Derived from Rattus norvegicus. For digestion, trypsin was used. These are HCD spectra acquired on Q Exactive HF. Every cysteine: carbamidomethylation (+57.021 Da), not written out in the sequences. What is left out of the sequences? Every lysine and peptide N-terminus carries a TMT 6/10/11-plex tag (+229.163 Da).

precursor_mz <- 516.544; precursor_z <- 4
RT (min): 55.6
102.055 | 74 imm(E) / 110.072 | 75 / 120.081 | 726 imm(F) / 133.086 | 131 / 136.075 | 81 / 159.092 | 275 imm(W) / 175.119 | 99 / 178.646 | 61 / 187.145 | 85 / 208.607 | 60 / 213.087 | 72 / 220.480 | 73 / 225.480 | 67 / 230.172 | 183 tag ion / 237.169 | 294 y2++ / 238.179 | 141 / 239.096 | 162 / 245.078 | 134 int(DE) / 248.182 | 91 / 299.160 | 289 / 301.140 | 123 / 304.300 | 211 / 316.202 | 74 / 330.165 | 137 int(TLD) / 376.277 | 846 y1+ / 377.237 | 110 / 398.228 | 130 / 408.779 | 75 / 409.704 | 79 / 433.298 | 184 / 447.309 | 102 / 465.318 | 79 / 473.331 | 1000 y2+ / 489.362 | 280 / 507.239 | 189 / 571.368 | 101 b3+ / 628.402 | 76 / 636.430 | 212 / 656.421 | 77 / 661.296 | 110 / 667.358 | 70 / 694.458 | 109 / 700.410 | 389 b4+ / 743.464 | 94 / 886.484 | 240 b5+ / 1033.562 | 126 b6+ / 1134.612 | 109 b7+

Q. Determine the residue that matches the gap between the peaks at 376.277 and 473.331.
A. The two peaks differ by 97.054; this matches proline (P), residue mass 97.053.

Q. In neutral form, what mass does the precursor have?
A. It is 2062.147 Da, since (m/z − 1.00728) × 4 gives that value.

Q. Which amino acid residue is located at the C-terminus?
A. Residue: lysine (K).

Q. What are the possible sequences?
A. LLDEWFTLDEVPK, near certain, 99%

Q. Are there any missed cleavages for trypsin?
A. No site was missed.

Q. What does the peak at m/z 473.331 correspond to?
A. m/z 473.331 corresponds to y2+, i.e. the last 2 residues (PK), charge 1+.